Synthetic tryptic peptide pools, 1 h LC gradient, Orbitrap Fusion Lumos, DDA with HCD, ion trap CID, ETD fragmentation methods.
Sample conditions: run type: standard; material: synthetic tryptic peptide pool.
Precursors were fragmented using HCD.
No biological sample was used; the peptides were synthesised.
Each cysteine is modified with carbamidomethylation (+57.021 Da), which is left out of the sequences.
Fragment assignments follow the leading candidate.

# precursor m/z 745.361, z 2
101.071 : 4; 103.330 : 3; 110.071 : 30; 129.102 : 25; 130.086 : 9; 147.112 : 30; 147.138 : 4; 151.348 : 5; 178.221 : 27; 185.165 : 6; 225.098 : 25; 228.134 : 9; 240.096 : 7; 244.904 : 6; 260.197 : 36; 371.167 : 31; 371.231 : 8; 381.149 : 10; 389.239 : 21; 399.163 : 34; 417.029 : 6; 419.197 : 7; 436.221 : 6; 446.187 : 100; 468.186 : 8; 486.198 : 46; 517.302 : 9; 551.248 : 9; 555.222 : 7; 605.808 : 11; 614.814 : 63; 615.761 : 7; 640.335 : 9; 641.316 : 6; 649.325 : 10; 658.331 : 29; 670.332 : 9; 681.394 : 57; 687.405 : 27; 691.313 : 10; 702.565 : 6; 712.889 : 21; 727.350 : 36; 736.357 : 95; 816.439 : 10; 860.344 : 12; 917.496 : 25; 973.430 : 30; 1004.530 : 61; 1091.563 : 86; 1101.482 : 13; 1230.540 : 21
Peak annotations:
- 147.11: y1
- 260.20: y2
- 389.24: y3
- 517.30: y4
- 687.41: y6
- 816.44: y7
- 917.50: y8
- 1004.53: y9
- 1091.56: y10
- 614.81: y11^2
- 658.33: y12^2
- 399.16: b4
- 486.20: b5
- 860.34: b9
- 973.43: b10
- 1101.48: b11
- 551.25: b11^2
- 1230.54: b12
- 615.76: b12^2
- 129.10: y1-H2O
- 130.09: y1-NH3
- 371.23: y3-H2O
- 605.81: y11-H2O^2
- 649.33: y12-H2O^2
- 381.15: b4-H2O
- 468.19: b5-H2O
- 555.22: b6-H2O
- 371.17: a4
- 736.36: p-H2O^2
- 225.10: int(SH)
- 101.07: immonium Q
- 110.07: immonium H
Rank 1: SSSHSSTEGLQELK
How sure: secure, 99%
Matched intensity: 71%; Neutral mass: 1488.707 Da; Termini: one end was not made by the enzyme; Residues the ladder does not order: none